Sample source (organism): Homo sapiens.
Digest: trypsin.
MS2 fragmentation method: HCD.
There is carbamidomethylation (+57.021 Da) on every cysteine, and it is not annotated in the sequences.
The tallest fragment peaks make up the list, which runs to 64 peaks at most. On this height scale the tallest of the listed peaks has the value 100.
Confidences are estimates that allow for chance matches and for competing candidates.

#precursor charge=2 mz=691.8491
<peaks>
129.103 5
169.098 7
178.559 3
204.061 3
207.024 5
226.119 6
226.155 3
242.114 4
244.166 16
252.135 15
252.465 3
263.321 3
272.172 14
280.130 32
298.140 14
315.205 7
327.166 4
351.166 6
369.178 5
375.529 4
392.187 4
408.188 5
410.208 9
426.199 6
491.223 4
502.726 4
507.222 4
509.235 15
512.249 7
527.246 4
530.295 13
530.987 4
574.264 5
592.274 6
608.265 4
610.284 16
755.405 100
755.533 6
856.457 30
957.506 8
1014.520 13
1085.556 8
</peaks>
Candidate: (ac)-GTPAGTTPGASQAPK [0.95]
Chemical formula: C58H95N17O22 | Calculated monoisotopic mass: 1381.6838 Da | Share of listed intensity explained: 76% | Source protein: Mitotic interactor and substrate of PLK1 (MISP, Q8IVT2) | Residues: 218-232 | Precursor neutral mass: 1381.684 Da | Residues whose order the peaks leave open: G1-P3, P8-A10, S11-Q12, P14-K15
Fragment assignments: [(755.41, "y8"), (280.13, "b3-H2O"), (856.46, "y9"), (610.28, "b7-H2O"), (244.17, "y2"), (509.24, "b6-H2O"), (298.14, "b3"), (1014.52, "y11"), (530.30, "y5"), (1085.56, "y12"), (957.51, "y10"), (169.10, "int(PA)"), (512.25, "int(PGASQA)"), (315.21, "y3"), (426.20, "b5"), (226.12, "int(PAG)"), (351.17, "b4-H2O"), (129.10, "y1-H2O"), (408.19, "b5-H2O"), (369.18, "b4"), (527.25, "b6"), (327.17, "int(TPAG)"), (226.16, "y2-H2O")]